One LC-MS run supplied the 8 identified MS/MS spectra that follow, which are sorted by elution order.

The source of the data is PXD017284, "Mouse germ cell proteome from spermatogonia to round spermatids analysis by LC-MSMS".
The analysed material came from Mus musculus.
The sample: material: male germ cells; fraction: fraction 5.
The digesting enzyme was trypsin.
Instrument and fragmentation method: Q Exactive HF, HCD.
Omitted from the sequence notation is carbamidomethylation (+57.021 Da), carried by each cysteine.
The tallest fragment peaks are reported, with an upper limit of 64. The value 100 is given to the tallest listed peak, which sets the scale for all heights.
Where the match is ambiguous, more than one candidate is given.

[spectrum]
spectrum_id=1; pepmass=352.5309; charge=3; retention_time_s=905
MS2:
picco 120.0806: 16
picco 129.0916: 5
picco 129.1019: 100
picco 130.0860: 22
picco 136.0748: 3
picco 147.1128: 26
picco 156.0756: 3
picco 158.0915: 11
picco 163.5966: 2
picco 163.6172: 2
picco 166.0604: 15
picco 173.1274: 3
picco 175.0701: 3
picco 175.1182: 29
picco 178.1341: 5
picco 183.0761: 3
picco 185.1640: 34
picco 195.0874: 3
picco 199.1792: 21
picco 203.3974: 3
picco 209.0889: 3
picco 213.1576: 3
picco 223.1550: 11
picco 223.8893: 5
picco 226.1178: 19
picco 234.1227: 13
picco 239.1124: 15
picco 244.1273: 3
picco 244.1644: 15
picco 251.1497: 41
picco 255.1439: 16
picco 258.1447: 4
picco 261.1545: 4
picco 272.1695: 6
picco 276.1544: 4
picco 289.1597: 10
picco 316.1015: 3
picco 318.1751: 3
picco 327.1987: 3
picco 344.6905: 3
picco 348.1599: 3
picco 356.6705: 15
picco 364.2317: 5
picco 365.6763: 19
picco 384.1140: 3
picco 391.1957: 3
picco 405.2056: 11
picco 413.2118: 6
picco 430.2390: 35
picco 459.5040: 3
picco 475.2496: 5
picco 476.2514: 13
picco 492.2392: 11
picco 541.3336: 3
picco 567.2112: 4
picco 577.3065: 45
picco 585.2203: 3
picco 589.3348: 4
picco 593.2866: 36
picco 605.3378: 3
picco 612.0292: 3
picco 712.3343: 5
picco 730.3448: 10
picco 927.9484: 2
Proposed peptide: VILHTSSGNK
Certainty: 0.99
Error: -5.9 ppm
Explained intensity: 42%
From protein: Structural maintenance of chromosomes flexible hinge domain-containing protein 1 (Smchd1, Q6P5D8)
Stretches of unproven order: V1-I2
What each peak is:
129.1019 y1-H2O
593.2866 y6
185.1640 a2
147.1128 y1
130.0860 y1-NH3
365.6763 y7^2+
356.6705 y7-H2O^2+
492.2392 y5
405.2056 y4
730.3448 y7
413.2118 y8-H2O^2+
364.2317 internal ILH
712.3343 y7-H2O
261.1545 y2
318.1751 y3
213.1576 b2
244.1273 y2-NH3

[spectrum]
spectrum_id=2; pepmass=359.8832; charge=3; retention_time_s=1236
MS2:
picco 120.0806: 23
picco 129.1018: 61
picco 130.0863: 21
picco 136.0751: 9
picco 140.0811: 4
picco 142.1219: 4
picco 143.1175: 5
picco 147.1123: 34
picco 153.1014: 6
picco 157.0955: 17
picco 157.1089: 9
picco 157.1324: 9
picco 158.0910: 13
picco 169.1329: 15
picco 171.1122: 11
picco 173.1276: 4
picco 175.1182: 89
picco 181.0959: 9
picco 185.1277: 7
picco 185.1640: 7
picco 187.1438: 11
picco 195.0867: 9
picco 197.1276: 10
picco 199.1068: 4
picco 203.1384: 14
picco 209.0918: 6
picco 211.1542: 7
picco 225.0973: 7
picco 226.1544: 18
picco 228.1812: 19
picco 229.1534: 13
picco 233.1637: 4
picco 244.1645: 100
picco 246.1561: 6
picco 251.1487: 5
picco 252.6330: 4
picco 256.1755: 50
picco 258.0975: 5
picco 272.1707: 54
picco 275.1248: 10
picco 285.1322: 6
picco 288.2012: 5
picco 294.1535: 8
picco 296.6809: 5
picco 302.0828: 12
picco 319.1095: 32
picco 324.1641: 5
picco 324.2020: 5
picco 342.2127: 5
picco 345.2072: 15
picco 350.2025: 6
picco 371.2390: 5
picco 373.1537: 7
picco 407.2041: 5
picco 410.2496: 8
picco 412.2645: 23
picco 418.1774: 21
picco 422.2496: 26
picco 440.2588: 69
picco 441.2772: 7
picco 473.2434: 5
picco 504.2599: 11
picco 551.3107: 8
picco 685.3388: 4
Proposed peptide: RVPSPTPVPK
Certainty: 0.90
Error: -6.0 ppm
Explained intensity: 44%
From protein: Serine/arginine repetitive matrix protein 2 (Srrm2, Q8BTI8)
Stretches of unproven order: R1-V2, P3-S4, P5-V8
What each peak is:
244.1645 y2
440.2588 b4
129.1018 y1-H2O
256.1755 b2
147.1123 y1
422.2496 b4-H2O
120.0806 b2-NH3^2+
412.2645 a4
130.0863 y1-NH3
228.1812 a2
226.1544 y2-H2O

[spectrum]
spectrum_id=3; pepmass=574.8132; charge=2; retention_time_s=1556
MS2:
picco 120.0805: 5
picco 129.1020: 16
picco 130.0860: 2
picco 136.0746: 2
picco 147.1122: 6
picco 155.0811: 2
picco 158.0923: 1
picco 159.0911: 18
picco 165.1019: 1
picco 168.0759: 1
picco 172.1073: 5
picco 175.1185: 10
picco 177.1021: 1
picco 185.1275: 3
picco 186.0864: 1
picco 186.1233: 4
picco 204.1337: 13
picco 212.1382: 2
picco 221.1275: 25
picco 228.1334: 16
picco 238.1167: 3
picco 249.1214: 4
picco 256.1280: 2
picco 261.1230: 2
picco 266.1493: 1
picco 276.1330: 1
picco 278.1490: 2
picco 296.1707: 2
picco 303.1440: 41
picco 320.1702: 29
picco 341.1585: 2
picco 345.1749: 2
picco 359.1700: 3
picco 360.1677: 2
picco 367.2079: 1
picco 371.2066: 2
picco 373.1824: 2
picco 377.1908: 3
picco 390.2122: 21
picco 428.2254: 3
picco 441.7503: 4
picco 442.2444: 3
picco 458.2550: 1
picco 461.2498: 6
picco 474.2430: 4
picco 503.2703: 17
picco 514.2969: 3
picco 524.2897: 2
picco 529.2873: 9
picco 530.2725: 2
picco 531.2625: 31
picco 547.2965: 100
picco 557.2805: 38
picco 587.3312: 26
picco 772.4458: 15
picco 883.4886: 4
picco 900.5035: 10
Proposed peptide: TFQGKPIMAR
Certainty: 0.99
Error: -4.7 ppm
Explained intensity: 19%
From protein: La-related protein 4 (Larp4, Q8BWW4)
Stretches of unproven order: Q3-K5, P6-I7, M8-A9
What each peak is:
587.3312 y5
221.1275 a2
175.1185 y1
900.5035 y8
461.2498 internal FQGK
120.0805 imm F
249.1214 b2
883.4886 y8-NH3
442.2444 y8-NH3^2+
359.1700 b3-H2O
377.1908 y3
360.1677 y3-NH3
524.2897 y9^2+
158.0923 y1-NH3

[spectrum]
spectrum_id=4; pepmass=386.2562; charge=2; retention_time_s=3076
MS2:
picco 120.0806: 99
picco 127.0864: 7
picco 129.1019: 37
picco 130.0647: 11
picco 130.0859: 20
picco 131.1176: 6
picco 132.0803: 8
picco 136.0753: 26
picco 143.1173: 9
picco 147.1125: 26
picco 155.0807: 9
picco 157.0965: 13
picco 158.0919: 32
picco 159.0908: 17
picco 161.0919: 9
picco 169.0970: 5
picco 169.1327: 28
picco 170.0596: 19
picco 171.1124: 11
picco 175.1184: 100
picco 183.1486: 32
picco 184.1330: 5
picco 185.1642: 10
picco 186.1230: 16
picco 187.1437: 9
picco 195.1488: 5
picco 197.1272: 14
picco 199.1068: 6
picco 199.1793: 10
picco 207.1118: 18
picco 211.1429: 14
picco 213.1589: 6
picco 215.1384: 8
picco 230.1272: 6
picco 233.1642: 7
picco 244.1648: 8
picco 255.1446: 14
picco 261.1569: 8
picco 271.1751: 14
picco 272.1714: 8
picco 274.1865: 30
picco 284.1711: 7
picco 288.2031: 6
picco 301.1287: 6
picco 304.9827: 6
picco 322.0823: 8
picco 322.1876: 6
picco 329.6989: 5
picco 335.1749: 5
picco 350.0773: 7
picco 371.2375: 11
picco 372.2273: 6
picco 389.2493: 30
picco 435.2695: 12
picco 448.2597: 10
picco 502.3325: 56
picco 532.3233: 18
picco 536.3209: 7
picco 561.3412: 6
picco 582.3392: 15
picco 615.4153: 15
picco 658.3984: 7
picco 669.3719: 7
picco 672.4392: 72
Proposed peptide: VGILTLR
Certainty: 0.99
Error: -4.6 ppm
Explained intensity: 36%
From protein: THO complex subunit 5 homolog (Thoc5, Q8BKT7)
Stretches of unproven order: none
What each peak is:
175.1184 y1
672.4392 y6
502.3325 y4
129.1019 a2
158.0919 y1-NH3
389.2493 y3
615.4153 y5
271.1751 y2-NH3
157.0965 b2
371.2375 y3-H2O
288.2031 y2

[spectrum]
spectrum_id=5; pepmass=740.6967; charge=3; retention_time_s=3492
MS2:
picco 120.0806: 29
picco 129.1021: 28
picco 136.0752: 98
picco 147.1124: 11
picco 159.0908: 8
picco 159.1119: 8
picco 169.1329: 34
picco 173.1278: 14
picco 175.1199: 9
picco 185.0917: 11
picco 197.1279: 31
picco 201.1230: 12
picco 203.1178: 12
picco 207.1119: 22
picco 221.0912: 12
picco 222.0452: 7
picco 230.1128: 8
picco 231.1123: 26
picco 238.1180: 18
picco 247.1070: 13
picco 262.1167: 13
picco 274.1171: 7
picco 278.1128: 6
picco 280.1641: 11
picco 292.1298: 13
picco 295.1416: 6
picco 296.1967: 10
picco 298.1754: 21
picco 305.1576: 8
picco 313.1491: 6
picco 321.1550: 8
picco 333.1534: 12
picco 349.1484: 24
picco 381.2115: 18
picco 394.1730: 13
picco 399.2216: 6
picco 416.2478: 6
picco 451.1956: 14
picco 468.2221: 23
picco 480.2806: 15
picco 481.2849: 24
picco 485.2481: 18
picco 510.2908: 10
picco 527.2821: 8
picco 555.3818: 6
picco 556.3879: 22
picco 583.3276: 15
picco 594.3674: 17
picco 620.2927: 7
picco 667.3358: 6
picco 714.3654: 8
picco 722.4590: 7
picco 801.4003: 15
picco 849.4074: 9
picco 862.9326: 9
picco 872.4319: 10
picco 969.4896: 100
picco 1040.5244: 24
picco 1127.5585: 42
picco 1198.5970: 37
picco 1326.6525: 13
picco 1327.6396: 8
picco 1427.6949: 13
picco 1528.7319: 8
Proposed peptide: GAYGFPVTTQASAPASMGHLTR
Certainty: 0.99
Error: -5.0 ppm
Explained intensity: 60%
From protein: ATPase family AAA domain-containing protein 5 (Atad5, Q4QY64)
Stretches of unproven order: G1-Y3, P6-V7, G18-T21
What each peak is:
969.4896 y9
136.0752 imm Y
1127.5585 y11
1198.5970 y12
169.1329 internal PV-CO
197.1279 internal PV
120.0806 imm F
1040.5244 y10
349.1484 b4
298.1754 internal PVT
485.2481 y9^2+
583.3276 y5
801.4003 y7
173.1278 internal VT-CO
1427.6949 y14
1326.6525 y13
292.1298 b3
221.0912 internal YG
201.1230 internal VT
280.1641 internal PVT-H2O
872.4319 y8
862.9326 y17^2+
175.1199 y1
527.2821 internal PVTTQ
321.1550 a4
230.1128 internal TQ
714.3654 y6
1528.7319 y15
274.1171 b3-H2O
399.2216 internal PVTT

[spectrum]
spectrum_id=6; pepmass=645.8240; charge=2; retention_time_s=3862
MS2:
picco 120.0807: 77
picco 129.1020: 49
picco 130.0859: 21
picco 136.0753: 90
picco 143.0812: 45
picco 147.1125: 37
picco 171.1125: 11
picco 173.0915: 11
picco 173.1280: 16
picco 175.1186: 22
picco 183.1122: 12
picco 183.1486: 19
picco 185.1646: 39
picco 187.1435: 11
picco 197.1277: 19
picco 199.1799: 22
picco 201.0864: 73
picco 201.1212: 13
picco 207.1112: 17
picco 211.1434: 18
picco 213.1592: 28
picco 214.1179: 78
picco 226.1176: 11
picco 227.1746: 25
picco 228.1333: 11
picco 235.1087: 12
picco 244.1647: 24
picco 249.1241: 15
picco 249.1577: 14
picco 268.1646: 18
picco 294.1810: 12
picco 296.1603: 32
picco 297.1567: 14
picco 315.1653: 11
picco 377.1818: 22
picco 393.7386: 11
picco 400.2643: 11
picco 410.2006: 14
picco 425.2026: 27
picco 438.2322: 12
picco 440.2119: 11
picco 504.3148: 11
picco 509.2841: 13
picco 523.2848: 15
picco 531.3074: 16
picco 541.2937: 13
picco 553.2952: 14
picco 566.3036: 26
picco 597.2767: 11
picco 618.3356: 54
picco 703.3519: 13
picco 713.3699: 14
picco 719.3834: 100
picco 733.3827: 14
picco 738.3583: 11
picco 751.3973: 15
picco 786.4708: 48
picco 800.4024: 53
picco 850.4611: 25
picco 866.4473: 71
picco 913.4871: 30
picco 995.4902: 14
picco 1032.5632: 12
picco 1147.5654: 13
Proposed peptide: [Gln->pyro-Glu]-QLAEFTSMRPK
Certainty: 0.99
Error: -8.0 ppm
Explained intensity: 36%
From protein: Transcription factor YY2 (Yy2, Q3TTC2)
Stretches of unproven order: Q1-A3
What each peak is:
719.3834 y6
120.0807 imm F
866.4473 y7
618.3356 y5
129.1020 y1-H2O
147.1125 y1
296.1603 b3
425.2026 b4
244.1647 y2
130.0859 y1-NH3
197.1277 a2
268.1646 a3
207.1112 b2-H2O
531.3074 y4
995.4902 y8
400.2643 y3
Further peaks fit a co-eluting peptide: IPPSSAPTVLSVPAGTTIVK, charge 3, m/z 645.71; its peaks: b2 211.1434, b6 553.2952, b8 751.3973, y8 786.4708, b9 850.4611

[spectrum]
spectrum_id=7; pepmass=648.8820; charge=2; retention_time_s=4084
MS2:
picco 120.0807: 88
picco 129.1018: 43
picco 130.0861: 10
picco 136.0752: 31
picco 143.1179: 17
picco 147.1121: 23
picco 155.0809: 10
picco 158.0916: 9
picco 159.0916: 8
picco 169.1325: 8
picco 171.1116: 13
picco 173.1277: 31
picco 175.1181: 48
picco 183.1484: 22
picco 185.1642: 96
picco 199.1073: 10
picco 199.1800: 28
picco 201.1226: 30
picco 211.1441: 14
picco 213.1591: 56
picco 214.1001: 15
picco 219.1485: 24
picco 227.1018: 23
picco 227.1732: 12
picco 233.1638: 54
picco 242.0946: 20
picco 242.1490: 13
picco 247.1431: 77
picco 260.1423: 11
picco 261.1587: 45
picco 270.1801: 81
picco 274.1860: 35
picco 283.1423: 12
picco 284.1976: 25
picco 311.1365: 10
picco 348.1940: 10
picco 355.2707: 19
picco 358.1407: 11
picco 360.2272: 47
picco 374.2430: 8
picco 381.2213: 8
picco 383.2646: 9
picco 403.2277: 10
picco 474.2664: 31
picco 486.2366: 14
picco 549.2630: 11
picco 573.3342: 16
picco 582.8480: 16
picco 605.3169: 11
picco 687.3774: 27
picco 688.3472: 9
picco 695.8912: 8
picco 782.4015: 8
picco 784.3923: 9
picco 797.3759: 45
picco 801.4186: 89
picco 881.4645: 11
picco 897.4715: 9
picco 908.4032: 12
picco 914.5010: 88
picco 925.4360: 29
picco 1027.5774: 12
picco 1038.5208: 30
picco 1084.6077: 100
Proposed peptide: VLGLLNNVAEVR
Certainty: 0.99
Error: -5.2 ppm
Explained intensity: 48%
From protein: Protein zyg-11 homolog A (Zyg11a, A2BFL2)
Stretches of unproven order: V1-L2
What each peak is:
1084.6077 y10
185.1642 a2
801.4186 y7
914.5010 y8
270.1801 b3
213.1591 b2
175.1181 y1
274.1860 y2
474.2664 y4
199.1800 internal LL-CO
687.3774 y6
284.1976 internal LGL
355.2707 a4
143.1179 internal LG-CO
573.3342 y5
171.1116 internal LG
227.1732 internal LL
1027.5774 y9
403.2277 y3
158.0916 y1-NH3
897.4715 y8-NH3
784.3923 y7-NH3
383.2646 b4

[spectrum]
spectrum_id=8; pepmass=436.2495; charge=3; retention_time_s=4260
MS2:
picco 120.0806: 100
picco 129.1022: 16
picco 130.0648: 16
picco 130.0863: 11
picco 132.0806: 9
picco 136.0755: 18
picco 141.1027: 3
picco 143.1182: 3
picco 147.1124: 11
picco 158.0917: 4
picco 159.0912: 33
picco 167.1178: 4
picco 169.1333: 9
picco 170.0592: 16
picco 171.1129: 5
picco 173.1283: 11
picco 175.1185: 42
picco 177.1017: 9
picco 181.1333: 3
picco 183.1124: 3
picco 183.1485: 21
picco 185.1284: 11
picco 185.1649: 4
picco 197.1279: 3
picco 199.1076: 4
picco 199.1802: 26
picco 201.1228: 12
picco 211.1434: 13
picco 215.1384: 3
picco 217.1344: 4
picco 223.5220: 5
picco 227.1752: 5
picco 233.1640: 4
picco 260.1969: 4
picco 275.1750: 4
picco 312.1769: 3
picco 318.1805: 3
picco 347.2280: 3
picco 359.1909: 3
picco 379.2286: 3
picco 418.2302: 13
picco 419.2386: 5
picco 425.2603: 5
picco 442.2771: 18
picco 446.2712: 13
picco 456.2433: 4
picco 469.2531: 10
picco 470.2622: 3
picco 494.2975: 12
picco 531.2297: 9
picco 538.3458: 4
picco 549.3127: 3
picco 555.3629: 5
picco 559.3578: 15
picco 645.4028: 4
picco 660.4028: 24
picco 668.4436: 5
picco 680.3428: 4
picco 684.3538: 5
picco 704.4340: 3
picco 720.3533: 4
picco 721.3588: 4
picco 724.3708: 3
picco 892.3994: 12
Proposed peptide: KETPFPLFSIK
Certainty: 0.99
Error: -5.0 ppm
Explained intensity: 26%
From protein: PHD and RING finger domain-containing protein 1 (Phrf1, A6H619)
Stretches of unproven order: K1-T3, P6-L7
What each peak is:
120.0806 imm F
129.1022 y1-H2O
494.2975 y4
130.0863 y1-NH3
147.1124 y1
260.1969 y2
456.2433 b4
359.1909 b3
704.4340 y6
347.2280 y3